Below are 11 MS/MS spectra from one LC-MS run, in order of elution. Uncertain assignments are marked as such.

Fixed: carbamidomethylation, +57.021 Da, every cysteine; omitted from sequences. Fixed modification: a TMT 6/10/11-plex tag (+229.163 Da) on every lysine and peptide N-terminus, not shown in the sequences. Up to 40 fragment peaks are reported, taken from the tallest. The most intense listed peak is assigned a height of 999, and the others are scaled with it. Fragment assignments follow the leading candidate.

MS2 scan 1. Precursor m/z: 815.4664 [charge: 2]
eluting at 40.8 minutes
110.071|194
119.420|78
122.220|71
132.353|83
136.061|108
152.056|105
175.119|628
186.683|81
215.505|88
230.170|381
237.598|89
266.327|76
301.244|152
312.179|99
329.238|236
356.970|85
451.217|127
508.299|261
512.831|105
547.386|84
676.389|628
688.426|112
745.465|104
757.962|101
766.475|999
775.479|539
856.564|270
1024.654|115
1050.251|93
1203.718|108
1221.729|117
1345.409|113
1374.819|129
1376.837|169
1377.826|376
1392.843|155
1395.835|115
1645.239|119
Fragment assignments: y1 at 175.119, y2 at 312.179, y4 at 508.299, y6 at 676.389, b1 at 329.238, y9-98 at 1203.718, b4-98 at 856.564, b6-98 at 1024.654, b6-98^2 at 512.831, a1 at 301.244, precursor-98^2 at 766.475, imm. H at 110.071, tag ion at 230.170
Call: VTKS(ph)PAPVHR
Confidence in the match: 95%
Next best: none found
Modifications: phosphorylation on S4

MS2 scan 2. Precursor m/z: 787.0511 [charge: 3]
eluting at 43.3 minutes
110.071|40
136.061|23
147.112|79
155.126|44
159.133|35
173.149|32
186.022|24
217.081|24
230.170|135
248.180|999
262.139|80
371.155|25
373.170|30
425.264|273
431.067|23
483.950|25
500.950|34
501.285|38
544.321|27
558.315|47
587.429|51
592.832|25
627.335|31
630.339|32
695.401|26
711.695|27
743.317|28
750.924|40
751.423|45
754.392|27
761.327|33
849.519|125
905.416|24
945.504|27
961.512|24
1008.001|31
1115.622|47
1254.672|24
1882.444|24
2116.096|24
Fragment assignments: b1 at 587.429, b3 at 849.519, b3^2 at 425.264, b5 at 1115.622, b5^2 at 558.315, precursor-98^3 at 754.392, PGTD internal at 371.155, imm. H at 110.071, tag ion at 230.170
Call: KFDHES(ph)SPGTDEDK
Confidence in the match: 40%
Next best: KFDHESS(ph)PGTDEDK 35%; KFDHESSPGT(ph)DEDK 15%
The fragments leave the site open.

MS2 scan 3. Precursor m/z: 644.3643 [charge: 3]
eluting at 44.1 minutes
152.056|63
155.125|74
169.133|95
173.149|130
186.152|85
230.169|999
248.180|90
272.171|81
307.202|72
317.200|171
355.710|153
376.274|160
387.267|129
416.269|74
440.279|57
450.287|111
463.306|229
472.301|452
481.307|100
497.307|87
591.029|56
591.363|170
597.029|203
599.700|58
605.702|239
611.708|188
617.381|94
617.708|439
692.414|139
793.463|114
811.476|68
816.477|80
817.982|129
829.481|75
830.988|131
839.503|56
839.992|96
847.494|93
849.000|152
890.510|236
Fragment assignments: y1 at 376.274, y2 at 463.306, y3 at 591.363, y4 at 692.414, y5 at 793.463, y6 at 890.510, b1 at 317.200, b2 at 416.269, b3^2 at 387.267, b5-98^2 at 472.301, precursor-98^3 at 611.708, tag ion at 230.169
Call: SVKTS(ph)PTTQSK
Confidence in the match: 90%
Next best: SVKT(ph)SPTTQSK 10%
The fragments leave the site open.
Modifications: phosphorylation on S5

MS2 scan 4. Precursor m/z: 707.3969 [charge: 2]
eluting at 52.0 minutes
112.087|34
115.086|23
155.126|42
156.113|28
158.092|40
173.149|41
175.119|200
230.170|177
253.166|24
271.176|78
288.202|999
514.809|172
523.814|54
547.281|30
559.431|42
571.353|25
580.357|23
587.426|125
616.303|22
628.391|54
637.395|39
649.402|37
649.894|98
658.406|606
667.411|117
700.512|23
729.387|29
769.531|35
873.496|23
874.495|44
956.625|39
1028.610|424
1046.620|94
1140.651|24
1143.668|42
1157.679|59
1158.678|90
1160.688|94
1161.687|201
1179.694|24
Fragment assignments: y1 at 175.119, y2 at 288.202, y5 at 547.281, b1 at 587.426, b2 at 700.512, y1-17 at 158.092, y2-17 at 271.176, y6-98 at 616.303, y7-98 at 729.387, b3-98 at 769.531, b6-98 at 1028.610, b6-98^2 at 514.809, b7-98^2 at 571.353, a1 at 559.431, precursor-98^2 at 658.406, imm. R-17 at 112.087, tag ion at 230.170
Call: KLS(ph)SGDLR
Confidence in the match: 95%
Next best: none found
Modifications: phosphorylation on S3

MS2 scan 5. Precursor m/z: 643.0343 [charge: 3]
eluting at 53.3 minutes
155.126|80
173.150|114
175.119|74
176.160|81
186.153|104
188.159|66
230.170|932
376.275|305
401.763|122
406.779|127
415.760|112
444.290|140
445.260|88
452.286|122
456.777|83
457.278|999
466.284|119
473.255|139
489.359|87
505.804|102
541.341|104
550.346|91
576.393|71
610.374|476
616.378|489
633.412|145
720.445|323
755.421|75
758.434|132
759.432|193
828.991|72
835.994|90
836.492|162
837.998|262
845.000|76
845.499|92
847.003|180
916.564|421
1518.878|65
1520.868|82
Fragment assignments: y1 at 376.275, y2 at 489.359, y3 at 576.393, y4 at 633.412, y5 at 720.445, y7 at 916.564, b3 at 473.255, b4^2 at 415.760, b5-98^2 at 457.278, b6-98^2 at 505.804, a3 at 445.260, precursor-98^3 at 610.374, tag ion at 230.170
Call: GGEKT(ph)PVSGSLK
Confidence in the match: 99%
Next best: none found
Modifications: phosphorylation on T5

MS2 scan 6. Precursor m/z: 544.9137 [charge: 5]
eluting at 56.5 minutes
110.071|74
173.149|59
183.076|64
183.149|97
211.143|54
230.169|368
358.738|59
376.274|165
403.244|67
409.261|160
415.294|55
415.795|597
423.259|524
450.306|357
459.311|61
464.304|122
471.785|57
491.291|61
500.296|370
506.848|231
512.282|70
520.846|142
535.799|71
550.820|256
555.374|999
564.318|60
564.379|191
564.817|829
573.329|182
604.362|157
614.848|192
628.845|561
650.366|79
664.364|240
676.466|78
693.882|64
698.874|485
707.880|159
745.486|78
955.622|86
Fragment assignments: y1 at 376.274, y3^2 at 415.795, y6^2 at 604.362, y6^3 at 403.244, b2^2 at 358.738, b3^2 at 423.259, b4^2 at 471.785, b5^2 at 500.296, b6^2 at 564.817, b7^2 at 628.845, b8^2 at 664.364, b9^2 at 707.880, y4-98^2 at 450.306, y5-98^2 at 506.848, y6-98^2 at 555.374, b5-18^2 at 491.291, b9-18^2 at 698.874, PL-28 internal at 183.149, PL internal at 211.143, tag ion at 230.169
Call: EKEPGEQASVPLS(ph)PKK
Confidence in the match: 99%
Next best: none found
Modifications: phosphorylation on S13

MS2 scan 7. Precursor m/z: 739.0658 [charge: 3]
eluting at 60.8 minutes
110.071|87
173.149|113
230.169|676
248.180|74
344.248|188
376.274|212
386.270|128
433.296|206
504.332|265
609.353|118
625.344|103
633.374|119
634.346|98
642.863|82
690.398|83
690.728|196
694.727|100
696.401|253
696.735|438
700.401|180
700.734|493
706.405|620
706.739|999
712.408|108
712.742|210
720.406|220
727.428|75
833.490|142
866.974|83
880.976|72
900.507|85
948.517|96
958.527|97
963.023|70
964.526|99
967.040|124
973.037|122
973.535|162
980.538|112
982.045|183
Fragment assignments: y1 at 376.274, y2 at 433.296, y3 at 504.332, y4 at 633.374, y5 at 720.406, y6 at 833.490, y7 at 948.517, y9^2 at 609.353, b1 at 386.270, b5-17 at 727.428, b7-98 at 900.507, b10-98^2 at 642.863, precursor-98^3 at 706.405, tag ion at 230.169, precursor-98^3 13C at 706.739
Call: RSALSSS(ph)LRDLSEAGK
Confidence in the match: 45%
Next best: RSALSS(ph)SLRDLSEAGK 25%; RS(ph)ALSSSLRDLSEAGK 15%; RSALS(ph)SSLRDLSEAGK 10%
The fragments leave the site open.

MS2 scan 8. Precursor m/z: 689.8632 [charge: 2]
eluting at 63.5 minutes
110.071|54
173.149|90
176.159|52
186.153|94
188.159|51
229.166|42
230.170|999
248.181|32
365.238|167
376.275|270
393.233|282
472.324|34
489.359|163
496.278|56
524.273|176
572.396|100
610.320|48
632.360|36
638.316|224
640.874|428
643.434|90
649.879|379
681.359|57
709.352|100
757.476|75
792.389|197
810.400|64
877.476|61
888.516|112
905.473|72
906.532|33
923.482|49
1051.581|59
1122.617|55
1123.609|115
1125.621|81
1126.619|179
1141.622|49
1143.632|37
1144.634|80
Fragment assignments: y1 at 376.275, y2 at 489.359, b1 at 393.233, b2 at 524.273, b3 at 638.316, b4 at 709.352, y3-98 at 572.396, y4-98 at 643.434, y5-98 at 757.476, y6-98 at 888.516, b5-98 at 792.389, b6-98 at 905.473, a1 at 365.238, a2 at 496.278, a3 at 610.320, a4 at 681.359, precursor-98^2 at 640.874, tag ion at 230.170
Call: YMNAT(ph)LK
Confidence in the match: 99%
Next best: none found
Modifications: phosphorylation on T5

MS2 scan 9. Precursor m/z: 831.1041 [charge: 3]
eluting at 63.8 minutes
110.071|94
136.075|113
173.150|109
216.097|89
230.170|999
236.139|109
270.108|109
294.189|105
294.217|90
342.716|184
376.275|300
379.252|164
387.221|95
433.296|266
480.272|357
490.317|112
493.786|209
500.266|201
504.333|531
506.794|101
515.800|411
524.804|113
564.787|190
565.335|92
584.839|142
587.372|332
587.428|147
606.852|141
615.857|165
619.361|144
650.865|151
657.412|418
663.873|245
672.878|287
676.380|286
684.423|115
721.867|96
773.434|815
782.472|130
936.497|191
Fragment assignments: y1 at 376.275, y2 at 433.296, y3 at 504.333, y4 at 619.361, y5 at 676.380, y6 at 773.434, y6^2 at 387.221, y7 at 936.497, b1 at 587.428, b1^2 at 294.217, b6^2 at 564.787, b9^2 at 721.867, b3-98^2 at 379.252, b6-98^2 at 515.800, b7-98^2 at 565.335, b8-98^2 at 615.857, b9-98^2 at 672.878, TN internal at 216.097, PGD internal at 270.108, imm. Y at 136.075, tag ion at 230.170
Call: KTS(ph)ASDVTNIYPGDAGK
Confidence in the match: 80%
Next best: KT(ph)SASDVTNIYPGDAGK 15%; KTSAS(ph)DVTNIYPGDAGK 5%
The fragments leave the site open.

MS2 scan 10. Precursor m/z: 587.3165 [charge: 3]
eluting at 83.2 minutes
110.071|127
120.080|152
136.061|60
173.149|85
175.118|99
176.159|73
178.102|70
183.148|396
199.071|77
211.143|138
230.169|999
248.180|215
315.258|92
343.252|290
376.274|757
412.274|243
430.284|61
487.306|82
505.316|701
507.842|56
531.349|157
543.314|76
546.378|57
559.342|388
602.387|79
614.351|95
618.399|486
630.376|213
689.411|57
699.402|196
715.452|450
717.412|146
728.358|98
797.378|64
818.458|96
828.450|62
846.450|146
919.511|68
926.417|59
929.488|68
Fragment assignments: y1 at 376.274, y2 at 505.316, y3 at 618.399, y4 at 715.452, b1 at 343.252, b4 at 728.358, y2-18 at 487.306, b2-98 at 412.274, b3-98 at 559.342, b4-98 at 630.376, b5-98 at 717.412, b5-18 at 797.378, b6-98 at 846.450, b6-18 at 926.417, a1 at 315.258, PL-28 internal at 183.148, PL internal at 211.143, imm. F at 120.080, tag ion at 230.169
Call: LS(ph)FASETPLEK
Confidence in the match: 99%
Next best: none found
Modifications: phosphorylation on S2

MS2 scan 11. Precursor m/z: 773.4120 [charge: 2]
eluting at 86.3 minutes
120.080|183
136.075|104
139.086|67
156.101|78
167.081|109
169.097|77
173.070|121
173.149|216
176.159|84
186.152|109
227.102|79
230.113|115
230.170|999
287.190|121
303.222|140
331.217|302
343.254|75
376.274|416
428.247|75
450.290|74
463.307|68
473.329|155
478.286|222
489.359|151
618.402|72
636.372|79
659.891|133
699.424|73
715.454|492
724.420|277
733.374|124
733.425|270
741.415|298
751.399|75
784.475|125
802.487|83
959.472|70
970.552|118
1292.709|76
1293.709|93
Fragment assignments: y1 at 376.274, y2 at 489.359, y3 at 618.402, y4 at 715.454, b1 at 331.217, b2 at 478.286, y5-98 at 784.475, y6-98 at 970.552, b6-98 at 959.472, a1 at 303.222, a2 at 450.290, a3 at 636.372, precursor-98^2 at 724.420, PE internal at 227.102, imm. F at 120.080, tag ion at 230.170
Call: TFWS(ph)PELK
Confidence in the match: 99%
Next best: none found
Modifications: phosphorylation on S4

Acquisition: The sample under study is from Homo sapiens. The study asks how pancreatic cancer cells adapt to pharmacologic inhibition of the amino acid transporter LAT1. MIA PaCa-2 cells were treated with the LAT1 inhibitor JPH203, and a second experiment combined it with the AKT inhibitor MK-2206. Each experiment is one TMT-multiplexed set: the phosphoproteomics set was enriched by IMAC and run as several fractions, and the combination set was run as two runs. Digestion was done with trypsin. Instrument | Q Exactive.